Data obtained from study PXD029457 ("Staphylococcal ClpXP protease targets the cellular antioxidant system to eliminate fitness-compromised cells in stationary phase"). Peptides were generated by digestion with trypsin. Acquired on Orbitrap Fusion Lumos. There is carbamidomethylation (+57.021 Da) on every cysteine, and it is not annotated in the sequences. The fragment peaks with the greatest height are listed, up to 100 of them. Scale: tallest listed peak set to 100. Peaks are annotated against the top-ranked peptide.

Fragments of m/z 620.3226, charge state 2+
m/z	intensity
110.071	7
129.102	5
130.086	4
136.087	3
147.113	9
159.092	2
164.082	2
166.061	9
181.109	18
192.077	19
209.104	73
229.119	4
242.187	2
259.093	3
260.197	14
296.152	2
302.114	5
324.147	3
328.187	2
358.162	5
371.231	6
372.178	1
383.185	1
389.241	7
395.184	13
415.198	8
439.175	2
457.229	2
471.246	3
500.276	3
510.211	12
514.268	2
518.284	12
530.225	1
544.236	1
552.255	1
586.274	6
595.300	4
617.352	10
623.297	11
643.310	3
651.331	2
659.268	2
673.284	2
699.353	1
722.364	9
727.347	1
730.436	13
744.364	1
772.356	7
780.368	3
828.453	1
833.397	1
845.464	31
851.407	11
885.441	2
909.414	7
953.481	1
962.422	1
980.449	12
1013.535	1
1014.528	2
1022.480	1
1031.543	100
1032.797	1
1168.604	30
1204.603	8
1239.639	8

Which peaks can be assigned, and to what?
  110.071 immonium H
  129.102 y1-H2O
  130.086 y1-NH3
  147.113 y1
  159.092 immonium W
  181.109 a2
  209.104 b2
  229.119 internal DI
  242.187 y2-H2O
  259.093 internal EE
  260.197 y2
  296.152 internal HW-CO
  302.114 internal WD
  324.147 internal HW
  328.187 internal DIV
  358.162 internal VEE
  371.231 y3-H2O
  372.178 internal EEL
  389.241 y3
  395.184 b3
  415.198 internal WDI
  439.175 internal HWD
  457.229 internal DIVE
  471.246 internal IVEE
  500.276 y4-H2O
  510.211 b4
  514.268 internal WDIV
  518.284 y4
  552.255 internal HWDI
  595.300 a5
  617.352 y5
  623.297 b5
  722.364 b6
  730.436 y6
  833.397 b7-H2O
  845.464 y7
  851.407 b7
  980.449 b8
  1013.535 y8-H2O
  1031.543 y8
  1168.604 y9
  1239.639 precursor

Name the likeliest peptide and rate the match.
AHWDIVEELK (0.99)

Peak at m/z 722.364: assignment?
m/z 722.364 represents b6, namely the first 6 residues (AHWDIV), charge 1+.

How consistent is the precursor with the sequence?
By calculation the m/z is 620.3220, which means an error of +0.9 ppm.